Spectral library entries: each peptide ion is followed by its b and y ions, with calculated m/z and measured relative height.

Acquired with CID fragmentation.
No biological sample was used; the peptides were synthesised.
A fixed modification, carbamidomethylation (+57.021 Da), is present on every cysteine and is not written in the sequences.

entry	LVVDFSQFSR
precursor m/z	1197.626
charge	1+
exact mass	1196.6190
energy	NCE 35
409.22  2% (y3)
427.26  1% (b4)
537.28  1% (y4)
574.32  1% (b5)
624.31  3% (y5)
661.36  1% (b6)
771.38  100% (y6)
789.41  2% (b7)
886.41  4% (y7)
936.48  1% (b8)
985.47  1% (y8)
1023.51  2% (b9)
1084.54  2% (y9)
END

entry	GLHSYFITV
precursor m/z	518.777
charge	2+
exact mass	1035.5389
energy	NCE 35
171.11  1% (b2)
198.11  1% (b4 2+)
219.13  41% (y2)
279.64  1% (b5 2+)
308.17  1% (b3)
332.22  3% (y3)
353.17  1% (b6 2+)
395.20  1% (b4)
409.71  2% (b7 2+)
433.72  1% (y7 2+)
460.24  100% (b8 2+)
479.29  2% (y4)
490.27  1% (y8 2+)
558.27  2% (b5)
642.35  1% (y5)
705.34  8% (b6)
729.38  1% (y6)
818.42  80% (b7)
866.44  1% (y7)
919.47  25% (b8)
979.52  1% (y8)
END

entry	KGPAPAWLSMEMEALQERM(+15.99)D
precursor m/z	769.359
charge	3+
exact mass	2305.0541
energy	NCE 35
226.14  1% (b5 2+)
261.66  1% (b6 2+)
281.08  9% (y2)
283.18  1% (b3)
354.21  5% (b4)
404.19  2% (y6 2+)
411.24  1% (b8 2+)
437.18  23% (y3)
439.71  3% (y7 2+)
451.27  1% (b5)
454.75  1% (b9 2+)
504.23  2% (y8 2+)
520.27  1% (b10 2+)
522.30  2% (b6)
566.22  48% (y4)
569.75  4% (y9 2+)
584.79  12% (b11 2+)
634.27  2% (y10 2+)
650.31  7% (b12 2+)
694.28  52% (y5)
699.79  2% (y11 2+)
708.38  7% (b7)
714.84  32% (b13 2+)
743.30  5% (y12 2+)
750.35  58% (b14 2+)
799.85  1% (y13 2+)
806.90  75% (b15 2+)
807.37  75% (y6)
821.47  6% (b8)
870.93  57% (b16 2+)
878.40  18% (y7)
892.89  2% (y14 2+)
908.50  3% (b9)
928.40  1% (y15 2+)
935.45  53% (b17 2+)
976.93  2% (y16 2+)
1007.45  6% (y8)
1012.45  1% (y17 2+)
1013.50  100% (b18 2+)
1039.54  3% (b10)
1087.02  3% (b19 2+)
1089.49  3% (y19 2+)
1138.49  3% (y9)
1168.58  4% (b11)
1267.53  1% (y10)
1299.62  2% (b12)
1398.57  1% (y11)
1428.67  2% (b13)
1485.60  4% (y12)
1499.70  1% (b14)
1598.69  1% (y13)
1612.79  1% (b15)
END

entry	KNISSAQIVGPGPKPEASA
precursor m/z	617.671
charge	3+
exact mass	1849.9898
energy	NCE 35
177.09  2% (y2)
222.13  1% (b4 2+)
243.15  1% (b2)
248.12  1% (y3)
301.17  1% (b6 2+)
350.19  1% (y7 2+)
356.23  3% (b3)
365.20  1% (b7 2+)
377.17  1% (y4)
421.74  10% (b8 2+)
427.22  44% (y9 2+)
443.26  5% (b4)
455.74  23% (y10 2+)
471.27  35% (b9 2+)
474.22  7% (y5)
499.79  36% (b10 2+)
505.27  5% (y11 2+)
530.29  3% (b5)
548.31  3% (b11 2+)
576.82  12% (b12 2+)
601.33  6% (b6)
602.31  5% (y6)
625.84  1% (y13 2+)
661.36  2% (y14 2+)
689.40  15% (b14 2+)
699.37  12% (y7)
729.39  7% (b7)
748.39  3% (y16 2+)
756.39  5% (y8)
802.44  19% (b16 2+)
804.93  6% (y17 2+)
837.96  100% (b17 2+)
842.47  13% (b8)
853.44  46% (y9)
861.95  13% (y18 2+)
881.48  56% (b18 2+)
910.46  26% (y10)
941.54  21% (b9)
998.56  26% (b10)
1009.53  2% (y11)
1095.62  1% (b11)
1122.62  1% (y12)
1152.64  1% (b12)
END